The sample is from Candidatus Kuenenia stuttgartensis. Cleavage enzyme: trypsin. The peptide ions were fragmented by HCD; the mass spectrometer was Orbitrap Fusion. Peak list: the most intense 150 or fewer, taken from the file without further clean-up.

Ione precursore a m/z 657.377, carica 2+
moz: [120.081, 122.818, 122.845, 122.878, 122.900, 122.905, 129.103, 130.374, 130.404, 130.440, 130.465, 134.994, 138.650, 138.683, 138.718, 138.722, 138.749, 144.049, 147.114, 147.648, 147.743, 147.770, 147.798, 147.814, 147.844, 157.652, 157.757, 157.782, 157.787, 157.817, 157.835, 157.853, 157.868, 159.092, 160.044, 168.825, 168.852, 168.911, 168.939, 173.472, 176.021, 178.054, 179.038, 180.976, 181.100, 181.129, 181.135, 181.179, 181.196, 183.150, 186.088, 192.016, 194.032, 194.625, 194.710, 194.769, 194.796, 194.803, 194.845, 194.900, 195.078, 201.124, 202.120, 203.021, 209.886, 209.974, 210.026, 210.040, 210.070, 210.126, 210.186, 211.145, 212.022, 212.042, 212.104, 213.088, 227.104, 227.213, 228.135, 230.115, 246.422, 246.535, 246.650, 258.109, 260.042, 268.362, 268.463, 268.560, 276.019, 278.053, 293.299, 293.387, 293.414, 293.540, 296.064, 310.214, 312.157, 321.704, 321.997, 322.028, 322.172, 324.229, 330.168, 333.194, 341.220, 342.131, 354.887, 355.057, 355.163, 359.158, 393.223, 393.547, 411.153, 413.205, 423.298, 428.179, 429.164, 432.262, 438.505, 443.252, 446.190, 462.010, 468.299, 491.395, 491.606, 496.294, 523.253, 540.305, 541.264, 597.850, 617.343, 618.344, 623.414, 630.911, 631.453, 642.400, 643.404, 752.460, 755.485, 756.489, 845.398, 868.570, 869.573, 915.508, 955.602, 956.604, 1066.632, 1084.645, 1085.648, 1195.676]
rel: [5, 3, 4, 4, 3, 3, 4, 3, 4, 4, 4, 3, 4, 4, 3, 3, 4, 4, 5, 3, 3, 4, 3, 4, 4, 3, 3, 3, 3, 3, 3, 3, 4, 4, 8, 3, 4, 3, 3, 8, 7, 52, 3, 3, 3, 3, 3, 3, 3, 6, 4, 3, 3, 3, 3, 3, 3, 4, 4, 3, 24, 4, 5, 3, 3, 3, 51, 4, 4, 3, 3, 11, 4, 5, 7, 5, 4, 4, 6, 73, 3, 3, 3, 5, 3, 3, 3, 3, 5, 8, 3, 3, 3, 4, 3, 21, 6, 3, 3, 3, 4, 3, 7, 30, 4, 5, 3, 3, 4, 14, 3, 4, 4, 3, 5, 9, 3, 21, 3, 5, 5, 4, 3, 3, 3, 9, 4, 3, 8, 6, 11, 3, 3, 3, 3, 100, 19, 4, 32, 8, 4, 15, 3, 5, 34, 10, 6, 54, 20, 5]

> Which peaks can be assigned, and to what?
- y5, 642.40
- b2, 230.12
- y9, 1084.65
- y8, 955.60
- y6, 755.49
- y2, 333.19
- y3, 432.26
- internal PIV, 310.21
- y9 M+1, 1085.65
- y5 M+1, 643.40
- y7, 868.57
- b3, 359.16
- internal IP, 211.15
- y8 M+1, 956.60
- b4-18, 428.18
- internal PIVW, 496.29
- y6 M+1, 756.49
- b5-18, 541.26
- b2-18, 212.10
- internal ESI, 330.17
- y9-18, 1066.63
- internal ESI-18, 312.16
- y10-18(2+), 597.85
- internal IP-28, 183.15
- b2-17, 213.09
- y1, 147.11
- internal QE, 258.11
- b4, 446.19
- a2, 202.12
- b3-17, 342.13
- internal ESII, 443.25
- y10-17, 1195.68
- internal IPIV, 423.30
- y1-18, 129.10
- immonium W, 159.09
- internal SI, 201.12
- y7 M+1, 869.57
- internal IIP, 324.23
- y5(2+), 321.70
- b4-17, 429.16

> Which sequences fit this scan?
{"TQESIIPIVWK": "confident, 99%"}

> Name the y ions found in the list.
y1, y2, y3, y5, y6, y7, y8 and y9.

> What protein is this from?
Peptidyl-prolyl cis-trans isomerase ppiD (ppiD, Q1Q206, Kuenenia stuttgartiensis), residues 68 to 78.

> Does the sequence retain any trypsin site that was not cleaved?
Missed cleavages: none.